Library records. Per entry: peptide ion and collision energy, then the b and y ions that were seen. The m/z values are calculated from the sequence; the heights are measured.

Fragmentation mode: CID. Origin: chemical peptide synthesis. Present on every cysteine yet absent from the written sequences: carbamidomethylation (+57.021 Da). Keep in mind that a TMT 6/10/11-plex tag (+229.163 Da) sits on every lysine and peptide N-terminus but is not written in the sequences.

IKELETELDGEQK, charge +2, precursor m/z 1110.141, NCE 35
Peak: 343.254 / 1 "b1"
Peak: 376.276 / 13 "y1"
Peak: 504.334 / 16 "y2"
Peak: 633.377 / 2 "y3"
Peak: 690.398 / 80 "y4"
Peak: 700.512 / 8 "b2"
Peak: 765.445 / 5 "b9++"
Peak: 793.956 / 1 "b10++"
Peak: 805.425 / 6 "y5"
Peak: 829.555 / 12 "b3"
Peak: 858.477 / 2 "b11++"
Peak: 918.509 / 12 "y6"
Peak: 922.506 / 3 "b12++"
Peak: 939.017 / 17 "y12++"
Peak: 942.639 / 8 "b4"
Peak: 1047.552 / 11 "y7"
Peak: 1071.681 / 18 "b5"
Peak: 1148.600 / 15 "y8"
Peak: 1172.729 / 7 "b6"
Peak: 1277.642 / 8 "y9"
Peak: 1301.772 / 14 "b7"
Peak: 1390.726 / 10 "y10"
Peak: 1414.856 / 8 "b8"
Peak: 1519.769 / 6 "y11"
Peak: 1529.883 / 100 "b9"
Peak: 1586.904 / 1 "b10"
Peak: 1715.947 / 9 "b11"
Peak: 1844.005 / 7 "b12"
Peak: 1877.027 / 5 "y12"

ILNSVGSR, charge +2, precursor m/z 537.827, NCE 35
Peak: 175.119 / 13 "y1"
Peak: 262.151 / 2 "y2"
Peak: 319.172 / 6 "y3"
Peak: 343.254 / 40 "b1"
Peak: 418.241 / 8 "y4"
Peak: 456.338 / 24 "b2"
Peak: 505.273 / 23 "y5"
Peak: 570.381 / 25 "b3"
Peak: 619.316 / 28 "y6"
Peak: 657.413 / 44 "b4"
Peak: 732.400 / 100 "y7"
Peak: 756.482 / 57 "b5"
Peak: 813.503 / 31 "b6"
Peak: 900.535 / 36 "b7"

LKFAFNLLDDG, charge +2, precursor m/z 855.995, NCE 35
Peak: 343.254 / 2 "b1"
Peak: 533.347 / 7 "b5++"
Peak: 590.368 / 46 "b6++"
Peak: 646.910 / 64 "b7++"
Peak: 684.872 / 2 "y10++"
Peak: 700.512 / 4 "b2"
Peak: 703.452 / 35 "b8++"
Peak: 760.966 / 90 "b9++"
Peak: 793.373 / 1 "y7"
Peak: 818.479 / 100 "b10++"
Peak: 918.618 / 4 "b4"
Peak: 1011.478 / 1 "y9"
Peak: 1065.686 / 4 "b5"
Peak: 1179.729 / 4 "b6"
Peak: 1292.813 / 2 "b7"
Peak: 1368.736 / 2 "y10"

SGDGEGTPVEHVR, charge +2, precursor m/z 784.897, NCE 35
Peak: 274.187 / 2 "y2"
Peak: 317.202 / 4 "b1"
Peak: 374.224 / 3 "b2"
Peak: 411.246 / 17 "y3"
Peak: 489.251 / 100 "b3"
Peak: 540.289 / 7 "y4"
Peak: 546.272 / 3 "b4"
Peak: 598.289 / 3 "y11++"
Peak: 639.357 / 6 "y5"
Peak: 648.307 / 16 "b11++"
Peak: 675.315 / 33 "b5"
Peak: 697.841 / 14 "b12++"
Peak: 732.336 / 6 "b6"
Peak: 736.410 / 24 "y6"
Peak: 833.384 / 14 "b7"
Peak: 837.458 / 2 "y7"
Peak: 894.479 / 28 "y8"
Peak: 1023.522 / 1 "y9"
Peak: 1029.505 / 9 "b9"
Peak: 1080.543 / 99 "y10"
Peak: 1158.548 / 30 "b10"
Peak: 1195.570 / 3 "y11"
Peak: 1252.592 / 9 "y12"
Peak: 1295.607 / 5 "b11"
Peak: 1394.675 / 10 "b12"

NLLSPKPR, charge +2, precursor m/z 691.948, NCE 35
Peak: 272.172 / 10 "y2"
Peak: 344.213 / 75 "b1"
Peak: 457.297 / 80 "b2"
Peak: 463.803 / 5 "y6++"
Peak: 520.345 / 5 "y7++"
Peak: 556.366 / 35 "b6++"
Peak: 570.381 / 85 "b3"
Peak: 604.892 / 15 "b7++"
Peak: 629.430 / 10 "y3"
Peak: 657.413 / 70 "b4"
Peak: 726.482 / 80 "y4"
Peak: 813.514 / 100 "y5"
Peak: 926.598 / 95 "y6"
Peak: 1039.682 / 45 "y7"
Peak: 1111.724 / 15 "b6"
Peak: 1208.777 / 35 "b7"

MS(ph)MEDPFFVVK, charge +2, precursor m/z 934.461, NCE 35
Peak: 361.211 / 5 "b1"
Peak: 376.276 / 25 "y1"
Peak: 475.344 / 9 "y2"
Peak: 528.209 / 2 "b2"
Peak: 540.818 / 2 "y7++"
Peak: 574.413 / 7 "y3"
Peak: 605.339 / 1 "y8++"
Peak: 659.250 / 4 "b3"
Peak: 670.860 / 4 "y9++"
Peak: 721.481 / 7 "y4"
Peak: 754.359 / 2 "y10++"
Peak: 788.292 / 12 "b4"
Peak: 868.549 / 5 "y5"
Peak: 903.319 / 76 "b5"
Peak: 965.602 / 100 "y6"
Peak: 1080.629 / 12 "y7"
Peak: 1147.440 / 3 "b7"
Peak: 1209.672 / 6 "y8"
Peak: 1294.509 / 2 "b8"
Peak: 1340.712 / 9 "y9"
Peak: 1393.577 / 3 "b9"
Peak: 1492.646 / 7 "b10"
Peak: 1507.711 / 1 "y10"

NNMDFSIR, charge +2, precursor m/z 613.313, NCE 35
Peak: 175.119 / 2 "y1"
Peak: 288.203 / 1 "y2"
Peak: 344.213 / 4 "b1"
Peak: 375.235 / 1 "y3"
Peak: 458.256 / 4 "b2"
Peak: 522.303 / 95 "y4"
Peak: 589.297 / 7 "b3"
Peak: 637.330 / 2 "y5"
Peak: 704.323 / 100 "b4"
Peak: 768.371 / 3 "y6"
Peak: 851.392 / 7 "b5"
Peak: 882.414 / 3 "y7"
Peak: 938.424 / 11 "b6"
Peak: 1051.508 / 7 "b7"